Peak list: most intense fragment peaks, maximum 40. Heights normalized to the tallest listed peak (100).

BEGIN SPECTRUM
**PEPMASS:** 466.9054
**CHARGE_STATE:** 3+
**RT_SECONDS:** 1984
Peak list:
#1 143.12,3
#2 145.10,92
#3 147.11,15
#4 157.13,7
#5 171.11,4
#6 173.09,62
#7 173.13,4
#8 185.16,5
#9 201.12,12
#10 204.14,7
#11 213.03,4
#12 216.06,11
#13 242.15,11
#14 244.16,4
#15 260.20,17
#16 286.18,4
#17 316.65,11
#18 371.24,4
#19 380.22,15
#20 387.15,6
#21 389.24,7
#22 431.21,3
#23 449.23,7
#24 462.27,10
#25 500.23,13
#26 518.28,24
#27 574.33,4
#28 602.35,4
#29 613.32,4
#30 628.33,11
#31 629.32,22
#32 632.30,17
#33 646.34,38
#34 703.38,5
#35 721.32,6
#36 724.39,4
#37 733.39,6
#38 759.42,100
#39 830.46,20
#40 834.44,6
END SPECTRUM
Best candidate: LGDHQSPTTPAFK
Est. probability: 90%
Elemental formula: C62H95N17O20
Share of listed intensity explained: 5%
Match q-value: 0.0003
Precursor neutral mass: 1397.694 Da
Peaks accounted for: a2 at 143.12, y1 at 147.11, b2 at 171.11, y4 at 462.27
Probable second peptide in the scan: TALQEEIK, 2+, precursor 466.26. Ions: b2 at 173.09, y2 at 260.20, b3 at 286.18, y3 at 389.24, y4 at 518.28, y5 at 646.34, y6 at 759.42, y7 at 830.46

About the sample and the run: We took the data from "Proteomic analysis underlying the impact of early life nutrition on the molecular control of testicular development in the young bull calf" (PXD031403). Material from Bos taurus was analysed. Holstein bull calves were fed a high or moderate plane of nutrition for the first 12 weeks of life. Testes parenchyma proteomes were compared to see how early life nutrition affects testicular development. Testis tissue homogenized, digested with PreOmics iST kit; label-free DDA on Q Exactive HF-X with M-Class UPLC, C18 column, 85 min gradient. Conditions of this sample: material: testes parenchyma. The digest was prepared with trypsin. Fragmentation = HCD.